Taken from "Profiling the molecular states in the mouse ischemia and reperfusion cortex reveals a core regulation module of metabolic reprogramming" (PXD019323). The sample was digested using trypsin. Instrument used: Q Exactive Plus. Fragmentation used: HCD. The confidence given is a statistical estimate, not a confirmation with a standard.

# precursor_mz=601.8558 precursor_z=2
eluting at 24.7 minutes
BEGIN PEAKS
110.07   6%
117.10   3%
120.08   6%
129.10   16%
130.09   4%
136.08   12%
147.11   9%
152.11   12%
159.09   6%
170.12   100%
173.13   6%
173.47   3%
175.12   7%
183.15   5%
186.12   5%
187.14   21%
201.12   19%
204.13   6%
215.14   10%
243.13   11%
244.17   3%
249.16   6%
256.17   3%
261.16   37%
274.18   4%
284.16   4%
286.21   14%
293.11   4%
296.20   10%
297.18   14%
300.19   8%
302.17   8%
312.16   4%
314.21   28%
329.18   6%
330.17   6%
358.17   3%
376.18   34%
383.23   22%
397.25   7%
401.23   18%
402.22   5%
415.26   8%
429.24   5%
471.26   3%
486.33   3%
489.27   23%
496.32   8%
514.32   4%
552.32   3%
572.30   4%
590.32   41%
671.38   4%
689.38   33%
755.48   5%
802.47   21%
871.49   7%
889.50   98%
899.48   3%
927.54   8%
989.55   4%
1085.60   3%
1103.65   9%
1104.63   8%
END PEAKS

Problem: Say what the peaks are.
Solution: 147.11 is y1, 204.13 is y2, 261.16 is y3, 376.18 is y4, 489.27 is y5, 590.32 is y6, 689.38 is y7, 802.47 is y8, 889.50 is y9, 552.32 is y10^2, 314.21 is b2, 514.32 is b4, 129.10 is y1-H2O, 130.09 is y1-NH3, 186.12 is y2-H2O, 358.17 is y4-H2O, 471.26 is y5-H2O, 572.30 is y6-H2O, 671.38 is y7-H2O, 871.49 is y9-H2O, 296.20 is b2-H2O, 297.18 is b2-NH3, 383.23 is b3-H2O, 496.32 is b4-H2O, 286.21 is a2, 486.33 is a4, 173.13 is int. SL-CO, 187.14 is int. TL-CO, 201.12 is int. SL, 215.14 is int. TL, 274.18 is int. K[hydroxyisobutyryl]S-CO, 284.16 is int. K[hydroxyisobutyryl]S-H2O, 300.19 is int. SLV, 302.17 is int. K[hydroxyisobutyryl]S, 312.16 is int. TLD-H2O, 330.17 is int. TLD, 397.25 is int. K[hydroxyisobutyryl]SL-H2O, 415.26 is int. K[hydroxyisobutyryl]SL, 429.24 is int. VTLD

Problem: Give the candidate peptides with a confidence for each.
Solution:
1) VK[hydroxyisobutyryl]SLVTLDGGK | highly likely, 90%

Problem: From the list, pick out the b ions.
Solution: b2 and b4.

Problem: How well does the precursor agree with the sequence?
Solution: Expected m/z 601.8532; deviation +4.4 ppm.

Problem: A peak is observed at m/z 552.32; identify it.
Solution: At m/z 552.32: y10^2, corresponding to the last 10 residues (KSLVTLDGGK), charge 2+.